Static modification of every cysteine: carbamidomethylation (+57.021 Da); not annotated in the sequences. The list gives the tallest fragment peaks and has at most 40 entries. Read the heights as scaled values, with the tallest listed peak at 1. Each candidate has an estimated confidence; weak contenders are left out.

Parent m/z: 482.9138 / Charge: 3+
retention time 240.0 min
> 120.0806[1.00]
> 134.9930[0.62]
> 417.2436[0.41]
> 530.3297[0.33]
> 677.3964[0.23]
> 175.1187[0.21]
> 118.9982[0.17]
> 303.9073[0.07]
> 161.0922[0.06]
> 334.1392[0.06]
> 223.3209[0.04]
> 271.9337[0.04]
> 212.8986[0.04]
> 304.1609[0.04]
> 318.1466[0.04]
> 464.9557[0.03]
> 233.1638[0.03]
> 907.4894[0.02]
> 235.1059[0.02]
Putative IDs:
1. TSFADFTFLLER (90%)
Formula: C68H99N15O20
Theoretical neutral mass: 1445.7191 Da
Matched intensity: 69%
Measured neutral mass: 1445.720 Da
Order taken from the database: T1-T7
Peak labels: 120.0806 [imm. F] | 161.0922 [a2] | 175.1187 [y1] | 235.1059 [SF internal] | 304.1609 [y2] | 318.1466 [b3-H2O] | 334.1392 [FAD internal] | 417.2436 [y3] | 530.3297 [y4] | 677.3964 [y5]

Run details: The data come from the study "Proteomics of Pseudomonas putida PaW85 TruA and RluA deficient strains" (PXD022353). The sample was sourced from Pseudomonas putida KT2440. Conditions of this sample: strain: PaW85 (KT2440 isogenic); material: whole cells; genotype: rluA deletion; medium: M9 glucose + casamino acids; time: mid-log phase. Proteins were subjected to digestion with trypsin. The mass spectrometer was LTQ Orbitrap XL.